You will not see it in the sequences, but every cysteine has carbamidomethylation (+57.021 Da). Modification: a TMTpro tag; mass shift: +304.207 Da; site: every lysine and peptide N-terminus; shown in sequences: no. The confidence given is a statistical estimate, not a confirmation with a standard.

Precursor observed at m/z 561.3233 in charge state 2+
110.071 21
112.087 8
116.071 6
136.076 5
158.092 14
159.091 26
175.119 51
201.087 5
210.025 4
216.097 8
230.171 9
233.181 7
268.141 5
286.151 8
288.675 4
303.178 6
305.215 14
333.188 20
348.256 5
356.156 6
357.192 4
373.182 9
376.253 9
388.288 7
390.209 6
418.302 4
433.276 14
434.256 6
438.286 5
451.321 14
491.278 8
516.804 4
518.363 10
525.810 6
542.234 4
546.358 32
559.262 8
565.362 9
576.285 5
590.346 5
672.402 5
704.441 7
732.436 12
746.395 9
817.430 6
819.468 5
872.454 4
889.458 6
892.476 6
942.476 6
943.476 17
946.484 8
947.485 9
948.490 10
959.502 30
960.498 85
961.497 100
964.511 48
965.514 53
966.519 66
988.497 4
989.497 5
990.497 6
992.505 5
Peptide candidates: {"AGLWSQR": "secure"}
Modified residues: only the fixed ones
Calculated monoisotopic mass: 1120.6314 Da
Backbone bonds with an ion: 6 of 6
From protein: E1A-binding protein p400 (EP400, Q96L91)
Protein's organism: Homo sapiens
Precursor neutral mass: 1120.632 Da
Stretches of unproven order: none
Peak labels: {"imm R-NH3": 112.087, "y1-NH3": 158.092, "imm W": 159.091, "y1": 175.119, "y2-NH3": 286.151, "y2": 303.178, "whole tag": 305.215, "a1": 348.256, "int GLW": 357.192, "y3-NH3": 373.182, "b1": 376.253, "y3": 390.209, "b2": 433.276, "a3": 518.363, "b3": 546.358, "y4-NH3": 559.262, "y4": 576.285, "a4": 704.441, "b4": 732.436, "y6": 746.395, "b5": 819.468}

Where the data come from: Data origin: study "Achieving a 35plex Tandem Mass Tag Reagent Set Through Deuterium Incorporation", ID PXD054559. Organism: Homo sapiens. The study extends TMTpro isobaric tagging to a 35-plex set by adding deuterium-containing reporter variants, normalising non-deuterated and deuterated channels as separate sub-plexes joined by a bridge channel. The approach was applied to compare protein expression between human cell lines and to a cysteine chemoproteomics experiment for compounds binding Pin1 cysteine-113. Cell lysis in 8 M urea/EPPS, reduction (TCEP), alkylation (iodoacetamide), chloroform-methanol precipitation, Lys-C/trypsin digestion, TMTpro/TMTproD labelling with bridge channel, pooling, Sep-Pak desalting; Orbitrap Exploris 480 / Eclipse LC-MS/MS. Experimental condition: material: cells. Proteins were subjected to digestion with trypsin. The fragmentation method was HCD.